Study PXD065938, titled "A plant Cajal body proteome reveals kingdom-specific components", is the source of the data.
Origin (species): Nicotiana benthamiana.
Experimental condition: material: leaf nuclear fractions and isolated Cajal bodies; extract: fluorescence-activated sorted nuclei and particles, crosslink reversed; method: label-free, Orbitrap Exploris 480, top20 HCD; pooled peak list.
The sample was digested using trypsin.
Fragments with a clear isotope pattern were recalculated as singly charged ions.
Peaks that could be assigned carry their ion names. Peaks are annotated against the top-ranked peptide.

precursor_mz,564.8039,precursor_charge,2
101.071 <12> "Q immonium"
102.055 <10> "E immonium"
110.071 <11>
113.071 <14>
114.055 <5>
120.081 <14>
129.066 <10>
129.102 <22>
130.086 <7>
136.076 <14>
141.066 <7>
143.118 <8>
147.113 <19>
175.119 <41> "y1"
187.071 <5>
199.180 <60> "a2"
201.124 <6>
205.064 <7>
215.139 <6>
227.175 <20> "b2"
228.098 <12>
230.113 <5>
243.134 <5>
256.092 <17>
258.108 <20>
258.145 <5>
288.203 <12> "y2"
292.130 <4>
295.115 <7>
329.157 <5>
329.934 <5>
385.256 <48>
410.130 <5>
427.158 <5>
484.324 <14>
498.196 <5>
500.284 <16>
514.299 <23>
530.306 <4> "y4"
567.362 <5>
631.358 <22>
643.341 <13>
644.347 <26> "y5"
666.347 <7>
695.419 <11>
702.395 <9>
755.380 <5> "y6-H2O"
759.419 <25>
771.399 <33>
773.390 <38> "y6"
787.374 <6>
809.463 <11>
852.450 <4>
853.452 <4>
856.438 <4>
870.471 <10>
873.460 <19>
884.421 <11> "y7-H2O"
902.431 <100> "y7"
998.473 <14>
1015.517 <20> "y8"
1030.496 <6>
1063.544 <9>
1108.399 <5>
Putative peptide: LLEENQNLR
P(correct): 99%
Modified residues: none
Elemental formula: C47H81N15O17
Calculated mass: 1127.5935 Da
Matched intensity: 38%
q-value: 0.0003
Precursor neutral mass: 1127.593 Da
Residues whose order the peaks leave open: Q6-N7